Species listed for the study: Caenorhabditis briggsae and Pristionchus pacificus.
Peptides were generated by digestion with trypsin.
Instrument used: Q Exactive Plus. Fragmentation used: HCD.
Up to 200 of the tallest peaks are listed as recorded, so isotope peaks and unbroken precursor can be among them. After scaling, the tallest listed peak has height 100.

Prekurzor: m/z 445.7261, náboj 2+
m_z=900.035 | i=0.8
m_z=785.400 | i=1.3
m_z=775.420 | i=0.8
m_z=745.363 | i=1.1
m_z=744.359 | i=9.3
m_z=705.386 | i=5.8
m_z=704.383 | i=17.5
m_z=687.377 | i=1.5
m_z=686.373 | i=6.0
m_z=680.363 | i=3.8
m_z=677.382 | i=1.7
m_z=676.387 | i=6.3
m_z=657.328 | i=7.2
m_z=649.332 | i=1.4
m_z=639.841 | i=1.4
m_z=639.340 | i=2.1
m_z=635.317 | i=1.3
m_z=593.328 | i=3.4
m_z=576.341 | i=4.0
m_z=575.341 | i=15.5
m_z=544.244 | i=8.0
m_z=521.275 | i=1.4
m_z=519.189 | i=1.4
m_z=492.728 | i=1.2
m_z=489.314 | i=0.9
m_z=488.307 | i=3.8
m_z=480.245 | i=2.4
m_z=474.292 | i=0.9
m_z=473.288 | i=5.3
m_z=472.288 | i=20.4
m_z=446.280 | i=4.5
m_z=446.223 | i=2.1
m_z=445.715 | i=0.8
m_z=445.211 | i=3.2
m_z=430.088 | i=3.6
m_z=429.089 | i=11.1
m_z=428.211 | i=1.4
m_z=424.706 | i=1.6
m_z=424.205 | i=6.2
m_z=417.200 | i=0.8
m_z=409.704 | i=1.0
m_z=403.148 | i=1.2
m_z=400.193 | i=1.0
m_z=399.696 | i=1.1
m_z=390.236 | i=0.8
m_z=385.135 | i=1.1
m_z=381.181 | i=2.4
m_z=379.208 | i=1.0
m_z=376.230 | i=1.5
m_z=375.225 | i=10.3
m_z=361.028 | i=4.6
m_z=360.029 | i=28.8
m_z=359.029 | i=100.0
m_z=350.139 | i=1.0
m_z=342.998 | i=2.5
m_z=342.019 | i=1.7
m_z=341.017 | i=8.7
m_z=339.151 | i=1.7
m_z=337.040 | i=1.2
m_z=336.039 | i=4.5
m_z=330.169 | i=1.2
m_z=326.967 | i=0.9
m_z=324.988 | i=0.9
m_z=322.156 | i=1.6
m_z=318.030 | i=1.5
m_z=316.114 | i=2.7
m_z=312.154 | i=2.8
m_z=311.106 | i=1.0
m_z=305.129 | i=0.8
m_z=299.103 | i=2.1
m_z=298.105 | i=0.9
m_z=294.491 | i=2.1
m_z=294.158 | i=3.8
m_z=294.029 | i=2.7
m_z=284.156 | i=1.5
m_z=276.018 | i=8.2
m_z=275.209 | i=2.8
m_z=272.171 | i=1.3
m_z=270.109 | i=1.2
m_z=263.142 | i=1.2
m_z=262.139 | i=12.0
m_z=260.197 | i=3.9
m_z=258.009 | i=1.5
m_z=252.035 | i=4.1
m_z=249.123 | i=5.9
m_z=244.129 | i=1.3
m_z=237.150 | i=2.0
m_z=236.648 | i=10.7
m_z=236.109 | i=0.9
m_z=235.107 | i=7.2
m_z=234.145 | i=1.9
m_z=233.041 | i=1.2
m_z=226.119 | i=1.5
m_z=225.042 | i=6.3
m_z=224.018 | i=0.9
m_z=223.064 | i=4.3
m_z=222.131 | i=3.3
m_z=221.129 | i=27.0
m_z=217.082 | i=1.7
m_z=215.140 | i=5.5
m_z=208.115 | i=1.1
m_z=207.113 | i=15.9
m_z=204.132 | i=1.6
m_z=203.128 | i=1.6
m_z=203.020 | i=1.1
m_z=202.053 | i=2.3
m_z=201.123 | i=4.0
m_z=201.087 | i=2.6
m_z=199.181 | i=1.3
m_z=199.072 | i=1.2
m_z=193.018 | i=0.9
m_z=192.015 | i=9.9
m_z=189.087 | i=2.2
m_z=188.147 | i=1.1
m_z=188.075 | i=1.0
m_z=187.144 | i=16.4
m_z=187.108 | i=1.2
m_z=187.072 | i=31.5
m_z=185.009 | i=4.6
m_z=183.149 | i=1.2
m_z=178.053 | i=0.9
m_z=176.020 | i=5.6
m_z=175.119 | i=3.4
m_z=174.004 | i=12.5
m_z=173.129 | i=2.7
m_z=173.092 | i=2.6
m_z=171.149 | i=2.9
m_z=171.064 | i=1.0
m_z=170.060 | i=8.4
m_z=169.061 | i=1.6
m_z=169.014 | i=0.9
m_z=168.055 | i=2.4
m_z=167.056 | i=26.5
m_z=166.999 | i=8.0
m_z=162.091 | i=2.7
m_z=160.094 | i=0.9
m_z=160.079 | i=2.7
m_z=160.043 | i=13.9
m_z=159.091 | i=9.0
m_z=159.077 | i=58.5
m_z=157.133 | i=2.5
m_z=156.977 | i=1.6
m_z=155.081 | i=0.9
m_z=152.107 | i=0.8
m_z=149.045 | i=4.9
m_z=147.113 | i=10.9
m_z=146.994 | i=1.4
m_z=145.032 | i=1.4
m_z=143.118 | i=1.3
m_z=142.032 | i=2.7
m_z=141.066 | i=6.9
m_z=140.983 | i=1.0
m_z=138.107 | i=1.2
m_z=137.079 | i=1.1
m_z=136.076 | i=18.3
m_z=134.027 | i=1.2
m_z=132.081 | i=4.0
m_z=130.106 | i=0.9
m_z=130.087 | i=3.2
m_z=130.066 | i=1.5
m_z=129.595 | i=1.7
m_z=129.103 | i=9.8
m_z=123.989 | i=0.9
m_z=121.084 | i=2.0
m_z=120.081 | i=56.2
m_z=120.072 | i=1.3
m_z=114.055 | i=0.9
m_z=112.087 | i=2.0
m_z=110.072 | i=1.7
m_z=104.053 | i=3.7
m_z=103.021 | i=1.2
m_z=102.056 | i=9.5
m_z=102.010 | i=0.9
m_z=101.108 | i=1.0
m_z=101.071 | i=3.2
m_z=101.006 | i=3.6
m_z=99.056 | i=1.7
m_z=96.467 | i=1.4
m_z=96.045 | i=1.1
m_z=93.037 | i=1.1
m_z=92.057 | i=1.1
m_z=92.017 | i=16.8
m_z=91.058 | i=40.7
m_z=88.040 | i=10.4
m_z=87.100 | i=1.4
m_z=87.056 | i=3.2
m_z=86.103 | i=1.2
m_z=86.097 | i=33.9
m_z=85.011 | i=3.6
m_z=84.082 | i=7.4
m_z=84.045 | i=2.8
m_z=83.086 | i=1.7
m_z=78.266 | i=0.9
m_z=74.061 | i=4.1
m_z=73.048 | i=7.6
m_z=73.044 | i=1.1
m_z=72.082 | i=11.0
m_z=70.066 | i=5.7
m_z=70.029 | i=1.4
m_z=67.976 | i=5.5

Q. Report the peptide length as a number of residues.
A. Length: 8 residues.

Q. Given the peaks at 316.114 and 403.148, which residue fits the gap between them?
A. Between the peaks lies a gap of 87.034, matching serine (S), for which the residue mass is 87.032.

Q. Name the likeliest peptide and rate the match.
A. DAESLLDK
ID confidence: near certain, 99%

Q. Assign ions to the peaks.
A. 159.077: a2+ | 86.097: Imm-L/I | 187.072: b2+ | 704.383: y6+ | 575.341: y5+ | 262.139: y2+ | 147.113: y1+ | 88.040: a1+ | 375.225: y3+ | 129.103: y1-H2O+ | 102.056: Imm-E | 84.082: Imm-K-NH3 | 686.373: y6-H2O+ | 705.386: y6+ isotope | 576.341: y5+ isotope | 488.307: y4+ | 130.087: y1-NH3+ | 84.045: Imm-E-H2O | 160.079: a2+ isotope | 316.114: b3+ | 169.061: b2-H2O+ | 376.230: y3+ isotope | 687.377: y6-H2O+ isotope | 87.100: Imm-L/I isotope | 244.129: y2-H2O+ | 403.148: b4+ | 263.142: y2+ isotope | 385.135: b4-H2O+ | 188.075: b2+ isotope | 101.108: Imm-K | 379.208: y7-H2O++ | 298.105: b3-H2O+ | 489.314: y4+ isotope | 775.420: y7+

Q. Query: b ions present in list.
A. b2, b3 and b4.

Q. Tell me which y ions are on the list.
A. y1, y2, y3, y4, y5, y6 and y7.

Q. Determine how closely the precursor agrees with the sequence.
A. Against the calculated m/z of 445.7269, the error is -1.8 ppm.